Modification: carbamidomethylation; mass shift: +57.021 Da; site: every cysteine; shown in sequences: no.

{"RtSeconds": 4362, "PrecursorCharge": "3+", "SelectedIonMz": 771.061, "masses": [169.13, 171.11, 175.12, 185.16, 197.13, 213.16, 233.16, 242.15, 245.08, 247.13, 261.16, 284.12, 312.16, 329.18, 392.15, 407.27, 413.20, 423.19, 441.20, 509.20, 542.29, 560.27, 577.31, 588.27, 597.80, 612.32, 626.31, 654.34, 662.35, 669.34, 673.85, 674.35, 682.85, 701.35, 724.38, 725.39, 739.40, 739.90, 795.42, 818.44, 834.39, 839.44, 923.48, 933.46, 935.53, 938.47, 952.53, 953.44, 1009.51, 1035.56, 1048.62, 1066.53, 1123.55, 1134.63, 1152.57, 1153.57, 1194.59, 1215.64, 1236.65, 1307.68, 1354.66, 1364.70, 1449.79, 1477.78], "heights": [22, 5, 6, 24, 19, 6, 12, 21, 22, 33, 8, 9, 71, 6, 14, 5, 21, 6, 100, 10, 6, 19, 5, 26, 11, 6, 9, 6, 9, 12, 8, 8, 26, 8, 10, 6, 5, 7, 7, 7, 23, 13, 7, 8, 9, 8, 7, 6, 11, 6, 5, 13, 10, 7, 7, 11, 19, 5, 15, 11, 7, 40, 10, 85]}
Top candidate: LQSLVEHMAGQLGIPVDEFLD
Reliability: very strong
Modified residues: none
Molecular formula: C103H163N25O33S
Matched intensity: 71%
Bond coverage: 10 of 20
From protein: UPF0502 protein H16_B1091 (H16_B1091, Q0K292)
Fragment matches:
internal-PV-CO: 169.13
internal-LG: 171.11
internal-LV-CO: 185.16
internal-PV: 197.13
internal-LV: 213.16
internal-FL-CO: 233.16
b2: 242.15
internal-DE: 245.08
y2: 247.13
internal-FL: 261.16
b3-NH3: 312.16
b3: 329.18
internal-DEF: 392.15
internal-PVDE: 441.20
internal-PVDEF: 588.27
b11^2: 597.80
b12^2: 654.34
b13-H2O^2: 673.85
b13-H2O^2 M+1: 674.35
b13^2: 682.85
internal-PVDEFL: 701.35
b14^2: 739.40
b14^2 M+1: 739.90
y7: 834.39
b8: 938.47
b9: 1009.51
b10: 1066.53
b11: 1194.59
b12: 1307.68
b13: 1364.70
a14: 1449.79
b14: 1477.78

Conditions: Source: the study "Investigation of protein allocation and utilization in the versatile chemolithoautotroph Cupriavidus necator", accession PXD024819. Sample organism: Cupriavidus necator H16. Proteins were proteolysed with trypsin. The peptide ions were fragmented by HCD; the mass spectrometer was Q Exactive HF.